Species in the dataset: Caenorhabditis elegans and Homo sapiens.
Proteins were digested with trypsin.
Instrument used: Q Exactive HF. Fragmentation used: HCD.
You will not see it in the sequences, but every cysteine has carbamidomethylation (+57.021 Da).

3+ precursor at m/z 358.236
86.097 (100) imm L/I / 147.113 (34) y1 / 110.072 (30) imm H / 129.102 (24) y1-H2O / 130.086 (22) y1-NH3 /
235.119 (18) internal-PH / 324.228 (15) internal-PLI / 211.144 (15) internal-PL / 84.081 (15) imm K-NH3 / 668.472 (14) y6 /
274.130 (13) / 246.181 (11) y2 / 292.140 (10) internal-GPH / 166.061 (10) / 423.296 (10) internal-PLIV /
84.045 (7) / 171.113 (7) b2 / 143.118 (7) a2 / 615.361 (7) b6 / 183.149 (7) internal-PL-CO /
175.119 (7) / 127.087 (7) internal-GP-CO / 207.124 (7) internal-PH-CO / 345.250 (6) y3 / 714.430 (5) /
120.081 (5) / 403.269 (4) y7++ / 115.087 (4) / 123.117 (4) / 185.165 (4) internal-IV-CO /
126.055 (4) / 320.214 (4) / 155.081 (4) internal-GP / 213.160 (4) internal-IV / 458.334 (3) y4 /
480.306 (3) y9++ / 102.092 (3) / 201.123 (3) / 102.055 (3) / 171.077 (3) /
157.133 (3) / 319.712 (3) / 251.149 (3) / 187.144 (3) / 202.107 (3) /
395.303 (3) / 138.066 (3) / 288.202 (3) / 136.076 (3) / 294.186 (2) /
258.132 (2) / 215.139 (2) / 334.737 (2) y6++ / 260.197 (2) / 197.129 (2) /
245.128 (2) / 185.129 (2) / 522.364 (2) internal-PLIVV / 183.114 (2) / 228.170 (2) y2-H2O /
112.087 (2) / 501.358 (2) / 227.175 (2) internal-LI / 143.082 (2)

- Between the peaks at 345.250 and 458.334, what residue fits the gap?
  Between the peaks lies a gap of 113.084, matching leucine or isoleucine (L/I), for which the residue mass is 113.084.

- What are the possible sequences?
  1. LGPHPLIVVK	confident, 99%

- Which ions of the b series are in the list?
  b2 and b6.

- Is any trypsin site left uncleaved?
  No missed cleavages.

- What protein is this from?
  PHB domain-containing protein (CELE_T01C8.2, Q22065, Caenorhabditis elegans), residues 58 to 67.

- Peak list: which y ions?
  y1, y2, y3, y4, y6, y7 and y9.